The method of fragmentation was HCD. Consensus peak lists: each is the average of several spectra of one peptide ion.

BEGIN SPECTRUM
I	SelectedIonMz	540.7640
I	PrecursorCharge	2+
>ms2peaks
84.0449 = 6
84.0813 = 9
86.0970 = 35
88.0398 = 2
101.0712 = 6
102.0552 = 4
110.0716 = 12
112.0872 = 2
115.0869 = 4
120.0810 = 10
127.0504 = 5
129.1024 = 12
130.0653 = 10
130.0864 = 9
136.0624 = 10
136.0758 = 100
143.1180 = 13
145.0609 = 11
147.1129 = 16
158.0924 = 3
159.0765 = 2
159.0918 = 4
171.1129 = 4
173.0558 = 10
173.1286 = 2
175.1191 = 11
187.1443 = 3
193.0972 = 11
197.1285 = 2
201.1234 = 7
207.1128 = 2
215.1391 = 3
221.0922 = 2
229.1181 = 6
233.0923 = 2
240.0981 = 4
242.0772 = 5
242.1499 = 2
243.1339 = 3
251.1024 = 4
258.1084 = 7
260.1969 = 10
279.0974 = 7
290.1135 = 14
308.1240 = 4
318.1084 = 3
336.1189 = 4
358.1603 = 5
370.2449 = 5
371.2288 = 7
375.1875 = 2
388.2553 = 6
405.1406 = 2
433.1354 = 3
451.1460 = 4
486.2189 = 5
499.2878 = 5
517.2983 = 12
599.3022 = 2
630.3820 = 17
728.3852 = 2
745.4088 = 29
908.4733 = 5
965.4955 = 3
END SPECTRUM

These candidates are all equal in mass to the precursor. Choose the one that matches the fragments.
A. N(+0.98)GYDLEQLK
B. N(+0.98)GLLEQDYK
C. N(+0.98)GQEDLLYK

Option A.

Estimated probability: 99%
Explained peaks:
* 84.0449 = E-H2O immonium
* 84.0813 = K-NH3 immonium
* 86.0970 = L/I immonium
* 88.0398 = a1
* 101.0712 = Q immonium
* 102.0552 = E immonium
* 129.1024 = y1-H2O
* 130.0864 = y1-NH3
* 136.0758 = Y immonium
* 145.0609 = a2
* 147.1129 = y1
* 173.0558 = b2
* 193.0972 = internal GY-CO
* 201.1234 = internal DL-CO
* 215.1391 = internal LE-CO
* 221.0922 = internal GY
* 229.1181 = internal DL
* 240.0981 = internal EQ-H2O
* 242.1499 = internal QL
* 243.1339 = internal LE
* 251.1024 = internal YD-CO
* 258.1084 = internal EQ
* 260.1969 = y2
* 279.0974 = internal YD
* 308.1240 = a3
* 318.1084 = b3-H2O
* 336.1189 = b3
* 358.1603 = internal DLE
* 370.2449 = y3-H2O
* 371.2288 = y3-NH3
* 388.2553 = y3
* 433.1354 = b4-H2O
* 451.1460 = b4
* 486.2189 = internal DLEQ
* 499.2878 = y4-H2O
* 517.2983 = y4
* 630.3820 = y5
* 728.3852 = y6-NH3
* 745.4088 = y6
* 908.4733 = y7
* 965.4955 = y8